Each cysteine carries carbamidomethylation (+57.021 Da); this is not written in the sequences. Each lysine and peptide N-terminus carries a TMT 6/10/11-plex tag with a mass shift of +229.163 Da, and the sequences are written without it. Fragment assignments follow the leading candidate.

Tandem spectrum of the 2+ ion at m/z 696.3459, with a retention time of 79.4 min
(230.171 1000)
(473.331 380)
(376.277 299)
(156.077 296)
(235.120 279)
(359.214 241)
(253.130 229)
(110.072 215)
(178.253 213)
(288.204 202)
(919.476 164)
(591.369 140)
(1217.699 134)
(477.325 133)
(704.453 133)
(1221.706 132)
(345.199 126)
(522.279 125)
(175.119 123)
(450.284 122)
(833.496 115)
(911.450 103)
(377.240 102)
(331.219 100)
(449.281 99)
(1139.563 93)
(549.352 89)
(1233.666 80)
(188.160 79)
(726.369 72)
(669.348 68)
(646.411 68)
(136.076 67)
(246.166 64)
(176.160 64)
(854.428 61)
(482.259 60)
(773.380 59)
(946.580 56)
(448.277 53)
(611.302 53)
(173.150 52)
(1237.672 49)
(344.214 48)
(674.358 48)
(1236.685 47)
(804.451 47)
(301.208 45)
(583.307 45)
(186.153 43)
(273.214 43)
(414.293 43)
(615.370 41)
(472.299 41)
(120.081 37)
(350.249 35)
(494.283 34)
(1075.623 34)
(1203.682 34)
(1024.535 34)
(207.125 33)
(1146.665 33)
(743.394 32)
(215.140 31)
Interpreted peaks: 156.077 y1, 253.130 y2, 359.214 b1, 522.279 b2, 669.348 b3, 726.369 b4, 854.428 b5, 911.450 b6, 1024.535 b7, 1139.563 b8, 235.120 y2-H2O, 331.219 a1, 494.283 a2, 110.072 immonium H, 120.081 immonium F, 136.076 immonium Y, 230.171 cleaved tag
Candidate: EYFGQGLDPH, probability 99%
Monoisotopic mass: 1390.6720 Da
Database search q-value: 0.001
From protein: Glutamyl-tRNA(Gln) amidotransferase subunit A (gatA, B8FP46)
Organism: Desulfitobacterium hafniense
Observed mass: 1390.677 Da
Cleavage: one end was not made by the enzyme
Residues the ladder does not order: none

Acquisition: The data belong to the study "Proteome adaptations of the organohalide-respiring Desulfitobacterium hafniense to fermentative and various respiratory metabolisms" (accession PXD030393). In terms of species, the sample is from Desulfitobacterium hafniense DCB-2. The proteins underwent trypsin digestion. The measurements used Orbitrap Fusion Lumos as the mass spectrometer and HCD for fragmentation.